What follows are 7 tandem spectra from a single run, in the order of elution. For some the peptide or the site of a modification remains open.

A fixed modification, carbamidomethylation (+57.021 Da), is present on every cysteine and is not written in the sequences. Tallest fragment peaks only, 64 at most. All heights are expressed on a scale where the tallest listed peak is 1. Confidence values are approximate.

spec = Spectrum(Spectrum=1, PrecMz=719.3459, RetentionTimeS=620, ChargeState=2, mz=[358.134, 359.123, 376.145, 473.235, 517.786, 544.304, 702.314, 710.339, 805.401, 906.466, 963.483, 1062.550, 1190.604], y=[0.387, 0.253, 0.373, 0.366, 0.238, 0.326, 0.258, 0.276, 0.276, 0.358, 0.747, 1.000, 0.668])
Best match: KGSGTLSSSTGVQND, 90%
Calculated monoisotopic mass: 1436.6743 Da | Bonds covered: 6 of 14
Peak annotations: b12 at 1062.550 | b11 at 963.483 | b13 at 1190.604 | y3-H2O at 358.134 | y3 at 376.145 | b11-H2O²⁺ at 473.235 | b10 at 906.466 | b6 at 544.304 | prec-H2O²⁺ at 710.339 | b9 at 805.401 | y7-H2O at 702.314 | y3-NH3 at 359.123

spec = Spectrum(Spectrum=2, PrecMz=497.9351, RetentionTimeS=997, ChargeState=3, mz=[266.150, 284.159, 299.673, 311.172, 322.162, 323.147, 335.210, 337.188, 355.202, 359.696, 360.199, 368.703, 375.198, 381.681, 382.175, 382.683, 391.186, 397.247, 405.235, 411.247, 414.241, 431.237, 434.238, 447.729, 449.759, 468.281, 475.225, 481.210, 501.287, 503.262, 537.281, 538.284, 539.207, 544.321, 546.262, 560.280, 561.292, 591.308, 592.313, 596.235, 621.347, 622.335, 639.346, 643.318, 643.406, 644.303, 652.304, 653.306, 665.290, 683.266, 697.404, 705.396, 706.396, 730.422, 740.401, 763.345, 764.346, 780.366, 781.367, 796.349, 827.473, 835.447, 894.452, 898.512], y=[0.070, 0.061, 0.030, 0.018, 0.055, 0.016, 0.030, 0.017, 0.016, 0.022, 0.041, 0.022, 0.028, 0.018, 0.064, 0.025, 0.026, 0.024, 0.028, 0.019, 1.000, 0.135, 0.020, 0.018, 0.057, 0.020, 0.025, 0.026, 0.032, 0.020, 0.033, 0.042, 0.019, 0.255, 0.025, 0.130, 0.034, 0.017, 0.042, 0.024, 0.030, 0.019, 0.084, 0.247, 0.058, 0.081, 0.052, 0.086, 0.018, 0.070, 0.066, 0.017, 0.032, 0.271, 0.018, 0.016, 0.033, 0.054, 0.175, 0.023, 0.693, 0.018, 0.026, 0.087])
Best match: EKPGINPLPAGADGR, 70%
Peak annotations: y7 at 643.318 | b6 at 639.346 | y7²⁺ at 322.162 | y5 at 475.225 | y6 at 546.262 | b7-H2O²⁺ at 359.696 | b7²⁺ at 368.703 | b6-H2O²⁺ at 311.172 | y9-H2O at 835.447 | b3-H2O at 337.188 | b3 at 355.202

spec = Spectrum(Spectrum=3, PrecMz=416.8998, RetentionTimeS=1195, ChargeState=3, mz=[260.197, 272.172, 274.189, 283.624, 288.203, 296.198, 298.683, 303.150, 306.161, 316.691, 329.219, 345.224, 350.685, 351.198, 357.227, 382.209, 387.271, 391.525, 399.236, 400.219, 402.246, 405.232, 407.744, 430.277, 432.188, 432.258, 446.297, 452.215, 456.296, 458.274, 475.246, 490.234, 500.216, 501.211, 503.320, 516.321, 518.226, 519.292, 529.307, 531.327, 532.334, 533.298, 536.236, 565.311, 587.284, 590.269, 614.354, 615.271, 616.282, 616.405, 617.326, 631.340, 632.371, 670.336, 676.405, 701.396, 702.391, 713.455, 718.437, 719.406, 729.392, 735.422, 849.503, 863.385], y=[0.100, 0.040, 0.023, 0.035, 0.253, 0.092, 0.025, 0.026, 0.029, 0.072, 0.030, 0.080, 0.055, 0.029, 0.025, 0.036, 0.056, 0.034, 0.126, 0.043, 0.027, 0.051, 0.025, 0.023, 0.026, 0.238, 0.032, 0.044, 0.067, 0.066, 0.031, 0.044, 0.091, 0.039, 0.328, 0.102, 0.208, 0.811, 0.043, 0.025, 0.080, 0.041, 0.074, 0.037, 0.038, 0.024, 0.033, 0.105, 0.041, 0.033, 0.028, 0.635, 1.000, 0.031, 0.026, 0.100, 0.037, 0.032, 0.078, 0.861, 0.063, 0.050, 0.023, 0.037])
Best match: EDKYPIGSVIK, 85%
Calculated monoisotopic mass: 1247.6762 Da | Bonds covered: 5 of 10
Peak annotations: y5 at 503.320 | b4-H2O at 518.226 | y2 at 260.197 | b4 at 536.236 | y6 at 616.405 | y4 at 446.297 | y7 at 713.455

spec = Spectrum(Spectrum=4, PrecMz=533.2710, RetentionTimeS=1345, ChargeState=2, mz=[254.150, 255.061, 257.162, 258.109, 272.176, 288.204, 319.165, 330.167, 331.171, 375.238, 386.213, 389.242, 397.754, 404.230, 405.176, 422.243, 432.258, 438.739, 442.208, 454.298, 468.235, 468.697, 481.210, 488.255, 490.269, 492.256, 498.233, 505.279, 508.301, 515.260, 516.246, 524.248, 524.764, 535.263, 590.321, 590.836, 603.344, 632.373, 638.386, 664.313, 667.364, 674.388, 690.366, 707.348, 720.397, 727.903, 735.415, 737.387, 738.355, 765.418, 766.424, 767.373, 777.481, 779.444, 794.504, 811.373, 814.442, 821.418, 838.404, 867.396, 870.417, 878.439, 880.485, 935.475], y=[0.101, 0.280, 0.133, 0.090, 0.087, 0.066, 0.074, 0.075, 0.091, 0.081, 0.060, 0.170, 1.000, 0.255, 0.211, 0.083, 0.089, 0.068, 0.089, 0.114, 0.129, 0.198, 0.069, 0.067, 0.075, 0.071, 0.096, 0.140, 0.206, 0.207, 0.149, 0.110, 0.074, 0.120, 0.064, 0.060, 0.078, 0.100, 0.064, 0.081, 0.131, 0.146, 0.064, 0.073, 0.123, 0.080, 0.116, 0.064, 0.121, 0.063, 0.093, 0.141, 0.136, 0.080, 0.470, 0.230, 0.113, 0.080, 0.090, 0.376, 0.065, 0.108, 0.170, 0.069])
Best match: VVEDDPVHR, 65%
Peak annotations: y7 at 867.396 | y4 at 508.301 | y6 at 738.355 | prec-NH3²⁺ at 524.764

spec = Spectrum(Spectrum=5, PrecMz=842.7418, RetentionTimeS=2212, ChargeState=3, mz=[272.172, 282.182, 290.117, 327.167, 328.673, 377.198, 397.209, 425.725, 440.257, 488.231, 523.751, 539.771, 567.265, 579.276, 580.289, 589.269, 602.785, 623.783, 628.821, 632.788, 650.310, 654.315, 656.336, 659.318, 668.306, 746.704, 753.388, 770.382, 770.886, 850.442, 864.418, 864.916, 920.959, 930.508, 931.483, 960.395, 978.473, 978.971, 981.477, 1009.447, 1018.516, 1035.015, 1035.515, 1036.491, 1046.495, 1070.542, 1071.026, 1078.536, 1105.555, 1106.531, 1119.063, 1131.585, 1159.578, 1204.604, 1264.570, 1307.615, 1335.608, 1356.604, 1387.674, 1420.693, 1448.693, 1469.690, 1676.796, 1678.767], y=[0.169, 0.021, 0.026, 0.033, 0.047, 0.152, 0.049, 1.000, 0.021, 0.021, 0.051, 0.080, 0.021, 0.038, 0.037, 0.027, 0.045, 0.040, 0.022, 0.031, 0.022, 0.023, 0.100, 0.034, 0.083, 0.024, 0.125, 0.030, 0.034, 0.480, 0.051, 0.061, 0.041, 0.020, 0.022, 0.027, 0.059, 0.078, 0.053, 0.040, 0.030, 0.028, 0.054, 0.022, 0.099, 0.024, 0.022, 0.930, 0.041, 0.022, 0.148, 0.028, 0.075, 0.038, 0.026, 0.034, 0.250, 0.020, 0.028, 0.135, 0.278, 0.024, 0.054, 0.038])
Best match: none found

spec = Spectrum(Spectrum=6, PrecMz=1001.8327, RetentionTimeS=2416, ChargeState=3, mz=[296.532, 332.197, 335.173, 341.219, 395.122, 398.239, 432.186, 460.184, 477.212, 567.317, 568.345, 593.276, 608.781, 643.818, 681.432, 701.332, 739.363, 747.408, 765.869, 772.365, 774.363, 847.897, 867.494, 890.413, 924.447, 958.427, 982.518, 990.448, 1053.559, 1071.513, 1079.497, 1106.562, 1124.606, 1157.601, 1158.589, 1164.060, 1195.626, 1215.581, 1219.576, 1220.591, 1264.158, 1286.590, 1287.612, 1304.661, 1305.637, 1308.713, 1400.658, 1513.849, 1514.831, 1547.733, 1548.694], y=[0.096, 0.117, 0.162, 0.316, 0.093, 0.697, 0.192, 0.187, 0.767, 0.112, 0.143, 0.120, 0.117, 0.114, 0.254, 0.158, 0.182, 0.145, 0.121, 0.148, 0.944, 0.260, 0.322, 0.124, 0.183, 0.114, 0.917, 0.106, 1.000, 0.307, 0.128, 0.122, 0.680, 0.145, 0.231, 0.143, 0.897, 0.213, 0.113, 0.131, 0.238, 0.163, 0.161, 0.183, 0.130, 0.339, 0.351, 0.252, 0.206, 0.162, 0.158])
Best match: AAGYNPPTTQDVANFFIAAAN(deam)GELGIGPPK at M+1, 90%
Calculated monoisotopic mass: 3001.4822 Da | Bonds covered: 16 of 29
Peak annotations: y11 at 1053.559 | y10 at 982.518 | y13 at 1195.626 | b5 at 477.212 | y4 at 398.239 | y12 at 1124.606 | b14 at 1400.658 | y14 at 1308.713 | y9 at 867.494 | y3 at 341.219 | y7 at 681.432 | b12 at 1215.581 | internal-GYNP at 432.186 | b5-NH3 at 460.184 | b13 at 1286.590 | b15 at 1547.733 | b8 at 772.365 | y23-H2O²⁺ at 1157.601 | y6 at 568.345 | y12-H2O at 1106.562 | internal-FIA at 332.197

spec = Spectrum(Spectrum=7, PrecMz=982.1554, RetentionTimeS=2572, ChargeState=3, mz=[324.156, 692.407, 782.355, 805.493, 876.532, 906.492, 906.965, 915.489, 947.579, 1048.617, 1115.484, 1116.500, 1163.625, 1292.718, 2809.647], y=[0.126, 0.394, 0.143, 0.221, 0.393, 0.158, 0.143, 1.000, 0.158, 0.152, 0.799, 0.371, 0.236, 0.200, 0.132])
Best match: QMPGVMDDQLPPETIEDTAALYVAALR, 90%
Calculated monoisotopic mass: 2943.4358 Da | Bonds covered: 7 of 26
Peak annotations: y17²⁺ at 915.489 | b10 at 1115.484 | y6 at 692.407 | y8 at 876.532 | y11 at 1163.625 | y7 at 805.493 | y17-H2O²⁺ at 906.492 | y9 at 947.579 | y10 at 1048.617 | y17-NH3²⁺ at 906.965 | internal-PPE at 324.156

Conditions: The analysed material came from Myxococcus xanthus DK 1622. Sample details: strain: DK1622 background; material: cells. The protease here was trypsin. Spectra were recorded on Orbitrap Exploris 480 using HCD fragmentation.